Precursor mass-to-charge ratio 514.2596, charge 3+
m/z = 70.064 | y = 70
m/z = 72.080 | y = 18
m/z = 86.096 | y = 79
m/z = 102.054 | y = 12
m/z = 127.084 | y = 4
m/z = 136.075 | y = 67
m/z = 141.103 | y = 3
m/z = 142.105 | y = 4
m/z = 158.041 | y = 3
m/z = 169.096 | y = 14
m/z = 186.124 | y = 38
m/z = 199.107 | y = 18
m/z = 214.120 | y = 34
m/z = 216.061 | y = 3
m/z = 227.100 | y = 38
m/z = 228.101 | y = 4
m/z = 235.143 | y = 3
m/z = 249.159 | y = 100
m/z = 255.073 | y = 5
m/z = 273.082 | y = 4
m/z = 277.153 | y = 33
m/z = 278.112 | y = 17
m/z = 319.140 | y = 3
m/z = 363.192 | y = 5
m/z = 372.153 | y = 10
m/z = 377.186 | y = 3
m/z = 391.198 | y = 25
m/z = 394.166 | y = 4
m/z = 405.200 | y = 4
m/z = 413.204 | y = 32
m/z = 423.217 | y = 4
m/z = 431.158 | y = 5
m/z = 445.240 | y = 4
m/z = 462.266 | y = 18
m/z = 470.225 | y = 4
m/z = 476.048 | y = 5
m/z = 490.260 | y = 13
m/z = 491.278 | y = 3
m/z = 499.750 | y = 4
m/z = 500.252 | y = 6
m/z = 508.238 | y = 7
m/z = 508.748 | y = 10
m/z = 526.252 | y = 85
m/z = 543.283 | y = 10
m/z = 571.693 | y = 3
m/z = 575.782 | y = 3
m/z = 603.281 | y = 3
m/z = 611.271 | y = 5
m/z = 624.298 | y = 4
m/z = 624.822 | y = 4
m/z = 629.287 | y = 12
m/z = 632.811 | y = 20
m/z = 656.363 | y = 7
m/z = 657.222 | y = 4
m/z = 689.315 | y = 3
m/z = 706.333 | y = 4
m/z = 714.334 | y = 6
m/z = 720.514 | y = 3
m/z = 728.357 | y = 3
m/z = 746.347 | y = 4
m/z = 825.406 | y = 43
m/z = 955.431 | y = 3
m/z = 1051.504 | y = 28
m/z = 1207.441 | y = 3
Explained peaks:
  363.19 y_3+
  500.25 y_4+
  629.29 y_5+
  728.36 y_6+
  825.41 y_7+
  413.20 y_7++
  1051.50 y_9+
  526.25 y_9++
  575.78 y_10++
  632.81 y_11++
  714.33 y_12++
  277.15 b_2+
  391.20 b_3+
  490.26 b_4+
  611.27 y_5-H2O+
  624.30 y_11-NH3++
  689.32 b_12-NH3++
  249.16 a_2+
  462.27 a_4+
  199.11 int. PE-CO
  227.10 int. PE
  278.11 int. YN
  70.06 Imm-P
  72.08 Imm-V
  86.10 Imm-L/I
  102.05 Imm-E
  136.08 Imm-Y
Interpretation: LYNVPEPVEHTDK
Confidence in the match: 0.99
Modifications: none
Error: +0.0 ppm
Explained intensity: 76%
Bond coverage: 9 of 12
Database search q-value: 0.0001
From protein: NADH dehydrogenase, subunit L (Ubiquinone) (nuoL, I3R392)
Position in protein: 573-585
Protein's organism: Haloferax mediterranei
Precursor neutral mass: 1539.757 Da

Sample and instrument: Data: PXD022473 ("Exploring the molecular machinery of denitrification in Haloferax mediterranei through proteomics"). Organism of origin: Haloferax mediterranei ATCC 33500. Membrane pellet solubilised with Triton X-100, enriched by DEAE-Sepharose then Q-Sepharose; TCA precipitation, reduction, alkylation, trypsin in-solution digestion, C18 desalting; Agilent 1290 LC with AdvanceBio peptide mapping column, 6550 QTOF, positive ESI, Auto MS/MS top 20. Sample conditions: strain: R-4 (ATCC 33500); material: membrane fraction (detergent micelles); genotype: wild type; treatment: anaerobic with 50 mM nitrate (denitrifying); time: 6 days anaerobic incubation; medium: 20% salt water with 0.5% yeast extract; extract: Triton X-100 solubilised membrane proteins; method: reversed-phase peptide LC, positive ESI QTOF, Auto MS/MS. Cleaved with trypsin. Fragmentation = CID.